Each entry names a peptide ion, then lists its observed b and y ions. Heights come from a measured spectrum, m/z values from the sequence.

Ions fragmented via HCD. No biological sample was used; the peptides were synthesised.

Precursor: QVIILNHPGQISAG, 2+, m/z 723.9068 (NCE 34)
(228.134 | 100) b_2,
(629.325 | 88) y_7,
(341.218 | 45) b_3,
(1219.679 | 41) y_12,
(1106.595 | 39) y_11,
(993.511 | 35) y_10,
(880.427 | 20) y_9,
(147.076 | 17) y_2,
(766.384 | 15) y_8,
(234.108 | 12) y_3,
(454.302 | 11) b_4,
(1100.621 | 7) b_10,
(818.488 | 3) b_7

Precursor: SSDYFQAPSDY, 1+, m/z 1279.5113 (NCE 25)
(799.326 | 100) b_7,
(481.193 | 93) y_4,
(552.230 | 66) y_5,
(728.289 | 20) b_6,
(600.230 | 19) b_5,
(680.289 | 15) y_6,
(453.162 | 11) b_4,
(827.357 | 6) y_7,
(290.098 | 5) b_3,
(896.378 | 4) b_8,
(1098.438 | 3) b_10,
(384.140 | 2) y_3,
(297.108 | 2) y_2,
(983.411 | 2) b_9,
(990.420 | 2) y_8

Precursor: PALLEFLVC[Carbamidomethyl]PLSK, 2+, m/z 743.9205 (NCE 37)
(169.097 | 100) b_2,
(282.181 | 75) b_3,
(444.282 | 69) y_4,
(604.312 | 37) y_5,
(234.145 | 22) y_2,
(703.381 | 15) y_6,
(963.533 | 15) y_8,
(816.465 | 12) y_7,
(1092.576 | 11) y_9,
(395.265 | 9) b_4,
(524.308 | 9) b_5,
(671.376 | 8) b_6,
(1205.660 | 8) y_10,
(347.229 | 5) y_3,
(784.460 | 4) b_7,
(147.113 | 4) y_1,
(1318.744 | 3) y_11,
(1389.781 | 2) y_12,
(883.529 | 2) b_8

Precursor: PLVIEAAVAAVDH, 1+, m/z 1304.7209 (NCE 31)
(694.413 | 100) b_7,
(310.213 | 60) b_3,
(512.246 | 60) y_5,
(623.376 | 56) b_6,
(793.482 | 44) b_8,
(271.104 | 39) y_2,
(211.144 | 39) b_2,
(552.339 | 36) b_5,
(156.077 | 32) y_1,
(423.297 | 24) b_4,
(611.315 | 23) y_6,
(441.209 | 23) y_4,
(864.519 | 18) b_9,
(370.172 | 17) y_3,
(682.352 | 15) y_7,
(935.556 | 12) b_10

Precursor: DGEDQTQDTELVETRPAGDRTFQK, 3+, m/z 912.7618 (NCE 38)
(924.484 | 100) y_16^2,
(981.998 | 82) y_17^2,
(1096.551 | 77) y_19^2,
(1019.527 | 68) y_9,
(302.098 | 62) b_3,
(1046.027 | 51) y_18^2,
(679.389 | 49) y_5,
(173.056 | 47) b_2,
(638.841 | 39) y_11^2,
(703.363 | 39) y_12^2,
(417.125 | 33) b_4,
(809.439 | 32) y_14^2,
(752.897 | 27) y_13^2,
(545.184 | 17) b_5,
(873.960 | 17) y_15^2,
(147.113 | 15) y_1

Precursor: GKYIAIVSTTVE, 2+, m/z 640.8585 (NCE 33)
(148.060 | 100) y_1,
(247.129 | 87) y_2,
(646.392 | 72) b_6,
(745.461 | 59) b_7,
(533.308 | 43) b_5,
(462.271 | 31) b_4,
(186.124 | 30) b_2,
(349.187 | 19) b_3,
(832.493 | 19) b_8,
(1034.588 | 17) b_10,
(373.234 | 9) b_7^2,
(635.325 | 8) y_6,
(933.540 | 7) b_9,
(536.256 | 7) y_5,
(416.750 | 6) b_8^2,
(449.224 | 4) y_4,
(1133.656 | 3) b_11,
(748.409 | 2) y_7,
(517.798 | 1) b_10^2,
(323.700 | 1) b_6^2

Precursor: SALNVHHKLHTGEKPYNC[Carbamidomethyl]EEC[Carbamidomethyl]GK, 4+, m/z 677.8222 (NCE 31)
(742.006 | 100) y_18^3,
(813.043 | 94) y_20^3,
(850.737 | 83) y_21^3,
(786.327 | 51) y_13^2,
(696.319 | 41) y_17^3,
(569.317 | 39) b_10^2,
(159.076 | 39) b_2,
(775.028 | 35) y_19^3,
(570.240 | 32) y_14^3,
(854.856 | 26) y_14^2,
(386.203 | 25) b_4,
(776.921 | 21) b_14^2,
(911.398 | 19) y_15^2,
(735.803 | 18) y_12^2,
(204.134 | 18) y_2,
(578.724 | 18) y_9^2,
(272.160 | 18) b_3,
(607.935 | 18) y_15^3,
(364.165 | 18) y_3,
(1156.440 | 18) y_9,
(896.324 | 17) y_7,
(493.208 | 14) y_4,
(1043.975 | 14) y_17^2,
(622.331 | 13) b_6,
(650.633 | 11) y_16^3,
(485.272 | 11) b_5,
(500.788 | 11) b_9^2,
(782.281 | 10) y_6,
(147.113 | 9) y_1,
(887.485 | 9) b_8,
(604.988 | 9) b_16^3

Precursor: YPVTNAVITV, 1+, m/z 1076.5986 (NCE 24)
(858.472 | 100) b_8,
(745.388 | 83) b_7,
(646.320 | 31) b_6,
(959.520 | 26) b_9,
(717.414 | 16) y_7,
(575.282 | 9) b_5,
(461.239 | 5) b_4,
(360.192 | 3) b_3,
(913.535 | 2) y_9,
(616.366 | 2) y_6,
(332.218 | 1) y_3,
(261.123 | 1) b_2

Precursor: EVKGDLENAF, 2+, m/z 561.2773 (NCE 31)
(166.086 | 100) y_1,
(237.123 | 36) y_2,
(885.431 | 32) b_8,
(771.388 | 31) b_7,
(414.235 | 15) b_4,
(956.468 | 13) b_9,
(642.346 | 11) b_6,
(893.436 | 10) y_8,
(529.262 | 6) b_5,
(443.219 | 6) b_8^2,
(229.118 | 6) b_2,
(478.738 | 3) b_9^2,
(351.166 | 3) y_3,
(386.198 | 2) b_7^2,
(447.222 | 1) y_8^2

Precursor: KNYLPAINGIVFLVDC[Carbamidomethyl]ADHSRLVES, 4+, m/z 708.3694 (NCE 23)
(873.928 | 100) y_15^2,
(824.393 | 86) y_14^2,
(750.859 | 34) y_13^2,
(687.382 | 26) b_6,
(694.317 | 25) y_12^2,
(486.269 | 24) b_9^2,
(1016.002 | 19) y_18^2,
(971.531 | 18) b_9,
(958.980 | 15) y_17^2,
(519.293 | 14) b_4,
(800.466 | 13) b_7,
(542.811 | 12) b_10^2,
(582.954 | 10) y_15^3,
(930.470 | 10) y_16^2,
(1084.615 | 9) b_10,
(771.395 | 7) y_21^3,
(592.345 | 7) b_11^2,
(644.783 | 6) y_11^2,
(136.074 | 4) Imm-Y,
(549.931 | 4) y_14^3,
(587.269 | 4) y_10^2,
(715.365 | 3) y_19^3,
(945.003 | 3) b_17^2,
(457.758 | 3) b_8^2,
(344.195 | 3) b_6^2,
(106.050 | 2) y_1

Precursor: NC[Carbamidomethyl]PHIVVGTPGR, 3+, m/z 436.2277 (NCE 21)
(516.801 | 100) y_10^2,
(487.262 | 68) y_5,
(329.193 | 48) y_3,
(586.331 | 43) y_6,
(275.081 | 30) b_2,
(361.176 | 23) b_6^2,
(165.100 | 18) y_3^2,
(685.399 | 17) y_7,
(311.642 | 16) b_5^2,
(622.277 | 16) b_5,
(430.241 | 15) y_4,
(721.345 | 15) b_6,
(509.193 | 15) b_4,
(596.816 | 14) y_11^2,
(468.275 | 14) y_9^2,
(798.483 | 11) y_8,
(410.710 | 7) b_7^2,
(877.435 | 4) b_8,
(293.669 | 3) y_6^2,
(215.624 | 3) y_4^2,
(439.221 | 3) b_8^2,
(343.203 | 3) y_7^2,
(820.413 | 2) b_7,
(175.119 | 2) y_1,
(489.745 | 2) b_9^2,
(244.135 | 1) y_5^2,
(232.140 | 1) y_2,
(255.100 | 1) b_4^2

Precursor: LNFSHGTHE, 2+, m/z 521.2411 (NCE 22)
(814.348 | 100) y_7,
(447.714 | 100) b_8^2,
(464.699 | 87) y_8^2,
(228.134 | 84) b_2,
(407.678 | 70) y_7^2,
(667.279 | 66) y_6,
(443.188 | 32) y_4,
(580.247 | 31) y_5,
(148.060 | 25) y_1,
(375.203 | 22) b_3,
(285.119 | 14) y_2,
(599.294 | 13) b_5,
(757.363 | 12) b_7,
(928.391 | 8) y_8